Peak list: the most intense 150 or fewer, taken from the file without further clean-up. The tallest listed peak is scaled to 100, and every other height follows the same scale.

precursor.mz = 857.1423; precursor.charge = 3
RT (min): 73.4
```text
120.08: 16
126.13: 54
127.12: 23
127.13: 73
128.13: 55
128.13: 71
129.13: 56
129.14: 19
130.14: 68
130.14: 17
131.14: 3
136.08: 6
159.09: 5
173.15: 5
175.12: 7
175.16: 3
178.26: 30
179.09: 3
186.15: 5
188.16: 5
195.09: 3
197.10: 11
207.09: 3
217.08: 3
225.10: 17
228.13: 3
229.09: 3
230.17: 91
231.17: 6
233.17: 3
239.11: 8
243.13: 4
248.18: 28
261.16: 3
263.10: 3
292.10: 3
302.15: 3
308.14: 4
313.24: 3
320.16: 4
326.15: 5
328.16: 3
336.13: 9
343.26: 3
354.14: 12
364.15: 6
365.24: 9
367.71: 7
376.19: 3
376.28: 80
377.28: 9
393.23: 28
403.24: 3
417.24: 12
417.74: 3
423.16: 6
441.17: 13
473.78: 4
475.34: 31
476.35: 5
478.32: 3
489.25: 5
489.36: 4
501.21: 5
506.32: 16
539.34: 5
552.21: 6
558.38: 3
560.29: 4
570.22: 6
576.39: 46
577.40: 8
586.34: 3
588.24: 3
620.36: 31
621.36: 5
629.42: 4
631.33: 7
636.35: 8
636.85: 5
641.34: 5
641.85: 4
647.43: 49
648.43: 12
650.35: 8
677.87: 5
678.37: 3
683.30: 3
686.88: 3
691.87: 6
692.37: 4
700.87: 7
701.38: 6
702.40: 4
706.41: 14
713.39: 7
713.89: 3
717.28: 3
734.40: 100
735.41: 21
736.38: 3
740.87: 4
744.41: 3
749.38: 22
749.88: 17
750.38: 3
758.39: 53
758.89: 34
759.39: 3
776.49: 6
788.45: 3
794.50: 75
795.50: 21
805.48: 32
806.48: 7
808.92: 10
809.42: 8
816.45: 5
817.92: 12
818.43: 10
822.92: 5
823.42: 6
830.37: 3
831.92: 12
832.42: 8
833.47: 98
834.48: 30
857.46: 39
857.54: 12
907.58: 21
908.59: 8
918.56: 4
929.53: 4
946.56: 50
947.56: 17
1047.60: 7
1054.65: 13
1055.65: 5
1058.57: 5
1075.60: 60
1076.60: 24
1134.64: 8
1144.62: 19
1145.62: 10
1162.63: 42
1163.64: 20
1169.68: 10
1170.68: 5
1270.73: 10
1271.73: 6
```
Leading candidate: [+229.1629]-YLNNVIESHTDFIFATVK[+229.1629], near certain
Precursor error: +2.2 ppm | Cleavages seen: 17 of 17 | Protein match: Isoleucine--tRNA ligase, cytoplasmic (Iars1, G3HP24) | Position in protein: 1021-1038 | Neutral mass: 2568.405 Da | Stretches of unproven order: none
Peaks accounted for: Imm-F 120.08, reporter 126.13, reporter 127.12, reporter 127.13, reporter 128.13, reporter 128.13, reporter 129.13, reporter 129.14, reporter 130.14, reporter 130.14, reporter 131.14, Imm-Y 136.08, int SH-CO 197.10, int SH-H2O 207.09, int ES 217.08, int SH 225.10, int LN 228.13, int NN 229.09, tag ion 230.17, tag ion+i 231.17, int FI-CO 233.17, int HT 239.11, int IE 243.13, int FI 261.16, int DF 263.10, int FAT-H2O 302.15, int SHT-H2O 308.14, int FAT 320.16, int SHT 326.15, int NNV 328.16, int ESH-H2O 336.13, int ESH 354.14, int TDF 364.15, a1 365.24, int DFI 376.19, y1 376.28, y1+i 377.28, b1 393.23, int SHTD 441.17, y2 475.34, y2+i 476.35, a2 478.32, int HTDF 501.21, b2 506.32, y3-H2O 558.38, y3 576.39, y3+i 577.40, b3 620.36, b3+i 621.36, y4-H2O 629.42, b9-H2O^2 641.34, b9-H2O^2+i 641.85, y4 647.43, y4+i 648.43, b9^2 650.35, b10-H2O^2 691.87, b10-H2O^2+i 692.37, b10^2 700.87, b10^2+i 701.38, a4 706.41, b4 734.40, b4+i 735.41, b11-H2O^2 749.38, b11-H2O^2+i 749.88, b11-H2O^2+2i 750.38, b11^2 758.39, b11^2+i 758.89, b11^2+2i 759.39, y5-H2O 776.49, y5 794.50, y5+i 795.50, a5 805.48, a5+i 806.48, b5-NH3 816.45, b12-H2O^2 822.92, b12-H2O^2+i 823.42, b12^2 831.92, b12^2+i 832.42, b5 833.47, b5+i 834.48, y6 907.58, y6+i 908.59, a6 918.56, b6-NH3 929.53, b6 946.56, b6+i 947.56, a7 1047.60, y7 1054.65, y7+i 1055.65, b7-NH3 1058.57, b7 1075.60, b7+i 1076.60, a8 1134.64, b8-H2O 1144.62, b8-H2O+i 1145.62, b8 1162.63, b8+i 1163.64, y8 1169.68, y8+i 1170.68, y9 1270.73, y9+i 1271.73

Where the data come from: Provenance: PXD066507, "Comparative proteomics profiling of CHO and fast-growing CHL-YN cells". Source organism: Cricetulus griseus. Conditions of this sample: tmt channels: CHO-K1-IgG cells, CHL-YN-IgG cells, lung tissue (triplicates); fraction: 24. Protein cleavage by trypsin. The instrument was Orbitrap Fusion Lumos, and the fragmentation method was HCD.